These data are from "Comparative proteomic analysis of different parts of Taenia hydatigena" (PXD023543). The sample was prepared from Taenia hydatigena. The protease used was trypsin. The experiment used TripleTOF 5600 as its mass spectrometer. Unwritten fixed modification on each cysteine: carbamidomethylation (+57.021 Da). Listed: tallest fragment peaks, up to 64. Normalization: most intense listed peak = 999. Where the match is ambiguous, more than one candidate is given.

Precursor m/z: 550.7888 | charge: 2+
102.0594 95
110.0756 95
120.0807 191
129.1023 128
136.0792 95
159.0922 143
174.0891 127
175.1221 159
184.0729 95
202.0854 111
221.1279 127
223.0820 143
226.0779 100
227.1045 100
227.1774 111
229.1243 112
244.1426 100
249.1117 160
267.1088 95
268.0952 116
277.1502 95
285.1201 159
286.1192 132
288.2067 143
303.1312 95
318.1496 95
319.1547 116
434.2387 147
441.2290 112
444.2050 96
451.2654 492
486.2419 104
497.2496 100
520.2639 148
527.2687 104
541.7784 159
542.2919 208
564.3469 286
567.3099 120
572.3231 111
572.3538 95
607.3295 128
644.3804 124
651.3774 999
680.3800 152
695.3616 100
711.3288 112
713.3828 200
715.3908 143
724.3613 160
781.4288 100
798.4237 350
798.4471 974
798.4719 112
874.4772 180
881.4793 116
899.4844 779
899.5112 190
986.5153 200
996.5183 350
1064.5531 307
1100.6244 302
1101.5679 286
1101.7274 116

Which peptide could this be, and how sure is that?
NSTFSIYLR, 0.99

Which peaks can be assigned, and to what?
175.1221 -> y1 | 288.2067 -> y2 | 451.2654 -> y3 | 564.3469 -> y4 | 651.3774 -> y5 | 798.4471 -> y6 | 899.5112 -> y7 | 986.5153 -> y8 | 202.0854 -> b2 | 303.1312 -> b3 | 434.2387 -> y3-17 | 781.4288 -> y6-17 | 881.4793 -> y7-18 | 184.0729 -> b2-18 | 285.1201 -> b3-18 | 174.0891 -> a2 | 541.7784 -> precursor-18(2+) | 120.0807 -> F immonium

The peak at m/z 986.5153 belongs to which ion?
What appears at m/z 986.5153 is y8, namely the last 8 residues (STFSIYLR), charge 1+.

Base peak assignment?
Assignment for m/z 651.3774: y5, i.e. the last 5 residues (SIYLR), charge 1+.

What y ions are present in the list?
y1, y2, y3, y4, y5, y6, y7 and y8.